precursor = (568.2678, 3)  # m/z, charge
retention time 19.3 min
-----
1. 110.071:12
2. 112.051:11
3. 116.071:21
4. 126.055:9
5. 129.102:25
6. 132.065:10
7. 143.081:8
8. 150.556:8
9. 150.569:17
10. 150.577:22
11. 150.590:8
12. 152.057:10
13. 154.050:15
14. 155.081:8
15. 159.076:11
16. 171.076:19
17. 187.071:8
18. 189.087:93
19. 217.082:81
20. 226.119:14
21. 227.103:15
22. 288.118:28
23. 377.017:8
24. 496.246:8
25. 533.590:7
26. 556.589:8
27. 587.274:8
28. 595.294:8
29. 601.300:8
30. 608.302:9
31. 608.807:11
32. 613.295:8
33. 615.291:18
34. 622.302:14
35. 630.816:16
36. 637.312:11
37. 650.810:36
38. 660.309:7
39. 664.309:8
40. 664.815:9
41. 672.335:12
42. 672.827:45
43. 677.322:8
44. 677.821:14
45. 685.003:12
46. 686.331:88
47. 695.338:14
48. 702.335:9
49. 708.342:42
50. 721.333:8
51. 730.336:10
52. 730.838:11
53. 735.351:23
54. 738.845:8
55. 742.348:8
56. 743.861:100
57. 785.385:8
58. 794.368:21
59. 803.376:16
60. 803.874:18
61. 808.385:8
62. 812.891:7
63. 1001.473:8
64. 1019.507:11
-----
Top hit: SEAAAQGRETPHSHQP - confident
Modifications: none; Formula: C69H107N25O26; Calculated monoisotopic mass: 1701.7819 Da; Matched intensity: 53%; Bonds covered: 9 of 15; Protein: Glutaminase liver isoform, mitochondrial (GLS2, Q9UI32); Residues: 41-56; Protein's organism: Homo sapiens; Measured neutral mass: 1701.782 Da; Residues the ladder does not order: Q6-E9, P11-H14
Identified fragments:
-----
1. 110.071:12 imm H
2. 112.051:11 none
3. 116.071:21 y1
4. 126.055:9 none
5. 129.102:25 none
6. 132.065:10 none
7. 143.081:8 internal AA
8. 150.556:8 none
9. 150.569:17 none
10. 150.577:22 none
11. 150.590:8 none
12. 152.057:10 none
13. 154.050:15 none
14. 155.081:8 none
15. 159.076:11 none
16. 171.076:19 none
17. 187.071:8 none
18. 189.087:93 a2
19. 217.082:81 b2
20. 226.119:14 y2-18
21. 227.103:15 y2-17
22. 288.118:28 b3
23. 377.017:8 none
24. 496.246:8 y14^3
25. 533.590:7 none
26. 556.589:8 none
27. 587.274:8 y5-18
28. 595.294:8 none
29. 601.300:8 none
30. 608.302:9 none
31. 608.807:11 none
32. 613.295:8 none
33. 615.291:18 none
34. 622.302:14 none
35. 630.816:16 none
36. 637.312:11 y11^2
37. 650.810:36 none
38. 660.309:7 none
39. 664.309:8 y12-17^2
40. 664.815:9 y12-17^2+i
41. 672.335:12 none
42. 672.827:45 y12^2
43. 677.322:8 none
44. 677.821:14 none
45. 685.003:12 none
46. 686.331:88 none
47. 695.338:14 none
48. 702.335:9 y6
49. 708.342:42 y13^2
50. 721.333:8 b14-18^2
51. 730.336:10 b14^2
52. 730.838:11 b14^2+i
53. 735.351:23 y14-17^2
54. 738.845:8 none
55. 742.348:8 none
56. 743.861:100 y14^2
57. 785.385:8 none
58. 794.368:21 b15^2
59. 803.376:16 y7
60. 803.874:18 none
61. 808.385:8 y15^2
62. 812.891:7 none
63. 1001.473:8 b10
64. 1019.507:11 none
-----

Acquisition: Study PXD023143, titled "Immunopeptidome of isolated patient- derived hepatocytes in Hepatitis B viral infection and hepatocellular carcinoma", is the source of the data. The sample was prepared from Homo sapiens. Recorded for this sample: extract: HLA-I bound peptides (immunoprecipitation). Digestion: none; peptides measured without protease treatment. Note that the data were acquired on Orbitrap Fusion Lumos with HCD fragmentation.